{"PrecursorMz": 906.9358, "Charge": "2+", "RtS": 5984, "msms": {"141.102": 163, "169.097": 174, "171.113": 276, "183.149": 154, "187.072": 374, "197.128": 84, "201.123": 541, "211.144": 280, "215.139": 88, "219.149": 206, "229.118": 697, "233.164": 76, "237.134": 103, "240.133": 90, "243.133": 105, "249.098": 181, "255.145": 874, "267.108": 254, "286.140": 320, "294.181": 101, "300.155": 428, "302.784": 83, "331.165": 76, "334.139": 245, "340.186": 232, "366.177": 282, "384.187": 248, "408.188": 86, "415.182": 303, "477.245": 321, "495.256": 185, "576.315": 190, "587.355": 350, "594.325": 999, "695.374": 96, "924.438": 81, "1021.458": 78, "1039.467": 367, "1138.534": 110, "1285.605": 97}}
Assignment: IDLGEFVDDNTPLEHV
Estimated confidence: near certain, 99%
Modified residues: none; Elemental formula: C80H121N19O29; Monoisotopic mass: 1811.8578 Da; Precursor error: -0.4 ppm; Backbone bonds with an ion: 9 of 15; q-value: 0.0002; From protein: Putative carboxymethylenebutenolidase (YDL086W, Q07505); Organism: Saccharomyces cerevisiae; Specificity: one end was not made by the enzyme; Order not shown by the fragments: I1-D2, L3-E5, D9-N10, P12-L13, H15-V16
Fragment matches: 594.325 [y5]; 255.145 [y2]; 229.118 [b2]; 201.123 [a2]; 300.155 [LGE internal]; 187.072 [GE internal]; 1039.467 [y9]; 477.245 [PLEH internal]; 286.140 [DLG internal]; 415.182 [DLGE internal]; 366.177 [y3-H2O]; 211.144 [PL internal]; 171.113 [LG internal]; 267.108 [EH internal]; 384.187 [y3]; 334.139 [GEF internal]; 340.186 [PLE internal]; 576.315 [y5-H2O]; 249.098 [EH-H2O internal]; 183.149 [PL-CO internal]; 1138.534 [y10]; 243.133 [LE internal]; 237.134 [y2-H2O]; 1285.605 [y11]; 695.374 [y6]; 215.139 [LE-CO internal]; 924.438 [y8]; 1021.458 [y9-H2O]

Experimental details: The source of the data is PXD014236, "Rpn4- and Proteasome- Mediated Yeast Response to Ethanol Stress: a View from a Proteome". Sample species: Saccharomyces cerevisiae. Conditions of this sample: medium: YPD. Digest: trypsin. What were the spectra measured on? Q Exactive HF.